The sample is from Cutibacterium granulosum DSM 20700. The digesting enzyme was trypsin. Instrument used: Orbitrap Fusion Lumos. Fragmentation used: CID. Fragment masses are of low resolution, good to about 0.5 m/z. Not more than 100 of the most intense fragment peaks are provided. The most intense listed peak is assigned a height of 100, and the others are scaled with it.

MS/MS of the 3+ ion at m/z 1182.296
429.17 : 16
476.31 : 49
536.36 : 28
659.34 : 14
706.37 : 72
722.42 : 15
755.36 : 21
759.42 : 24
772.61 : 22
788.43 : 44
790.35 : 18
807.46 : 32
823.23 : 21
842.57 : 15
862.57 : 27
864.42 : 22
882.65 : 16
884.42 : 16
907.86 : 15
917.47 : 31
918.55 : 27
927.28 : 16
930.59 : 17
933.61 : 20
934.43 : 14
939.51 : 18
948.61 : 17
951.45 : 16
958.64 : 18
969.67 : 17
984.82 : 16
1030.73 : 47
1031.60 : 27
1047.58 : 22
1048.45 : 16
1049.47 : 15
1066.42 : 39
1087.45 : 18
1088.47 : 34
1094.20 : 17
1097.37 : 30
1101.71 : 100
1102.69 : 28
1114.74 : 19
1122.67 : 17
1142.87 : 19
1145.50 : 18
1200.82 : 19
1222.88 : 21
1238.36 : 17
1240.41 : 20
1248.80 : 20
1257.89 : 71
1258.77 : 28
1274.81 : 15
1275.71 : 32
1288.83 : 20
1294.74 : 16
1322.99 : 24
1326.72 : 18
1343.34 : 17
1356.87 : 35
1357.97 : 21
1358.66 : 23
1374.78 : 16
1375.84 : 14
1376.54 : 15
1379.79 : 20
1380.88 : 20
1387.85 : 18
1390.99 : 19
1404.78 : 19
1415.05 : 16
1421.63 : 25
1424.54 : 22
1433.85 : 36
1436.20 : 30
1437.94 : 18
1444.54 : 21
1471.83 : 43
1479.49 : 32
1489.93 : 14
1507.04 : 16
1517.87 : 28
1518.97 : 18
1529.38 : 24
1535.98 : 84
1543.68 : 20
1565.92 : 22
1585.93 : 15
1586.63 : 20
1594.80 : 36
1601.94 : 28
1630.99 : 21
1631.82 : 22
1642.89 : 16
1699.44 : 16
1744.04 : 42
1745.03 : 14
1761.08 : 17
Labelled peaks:
mz,ion
476.31,y4
706.37,b7
759.42,b8-H2O or b15^2+
788.43,y7
864.42,b9
917.47,y8
933.61,b10-H2O
934.43,b10-H2O isotope
951.45,b10
1030.73,y9 or b21^2+
1066.42,b11
1101.71,y10
1102.69,y10 isotope
1145.50,b12-H2O
1200.82,y11
1222.88,b25^2+
1240.41,y24^2+
1257.89,y12
1258.77,y12 isotope
1356.87,y13
1357.97,y13 isotope
1404.78,b14
1415.05,b29^2+
1517.87,b15
1518.97,b15 isotope
1630.99,b16
1631.82,b16 isotope
1744.04,b17
1745.03,b17 isotope
Best candidate: GGYVLSEASSDPQLILIATGSEVGVALEAQLSLEK
How sure: fairly confident
PTMs: none | Calculated mass: 3543.8560 Da | Explained intensity: 38% | Organism: Cutibacterium granulosum | Observed mass: 3543.866 Da | Order taken from the database: G1-E7, A8-S9, P12-L14, A18-E22, A26-L27, Q30-L31, S32-K35